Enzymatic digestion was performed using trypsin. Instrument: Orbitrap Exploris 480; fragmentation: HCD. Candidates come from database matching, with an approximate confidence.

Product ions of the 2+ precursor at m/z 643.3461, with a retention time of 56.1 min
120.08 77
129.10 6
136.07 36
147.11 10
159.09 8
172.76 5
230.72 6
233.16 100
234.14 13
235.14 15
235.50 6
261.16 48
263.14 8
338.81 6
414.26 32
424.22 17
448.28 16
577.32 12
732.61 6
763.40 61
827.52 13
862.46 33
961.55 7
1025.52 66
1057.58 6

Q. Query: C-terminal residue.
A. The residue is lysine (K).

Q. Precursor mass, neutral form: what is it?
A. Mass (neutral) 1284.678 Da, computed as (m/z − 1.00728) × 2.

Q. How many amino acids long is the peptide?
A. A total of 10 residues.

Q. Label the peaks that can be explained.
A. 120.08 Imm-F; 129.10 y1-H2O+; 136.07 Imm-Y; 147.11 y1+; 159.09 Imm-W; 233.16 a2+; 234.14 y2+; 235.14 internal-YV-CO; 261.16 b2+; 263.14 internal-YV; 424.22 b3+; 448.28 y4+; 577.32 y5+; 763.40 y6+; 862.46 y7+; 1025.52 y8+

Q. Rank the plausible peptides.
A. FLYVWETLSK
ID confidence: 0.99

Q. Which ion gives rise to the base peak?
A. mz=233.16; ion=a2+; description=the first 2 residues (FL), charge 1+, minus CO

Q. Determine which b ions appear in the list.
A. b2 and b3.

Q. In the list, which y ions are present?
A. y1, y2, y4, y5, y6, y7 and y8.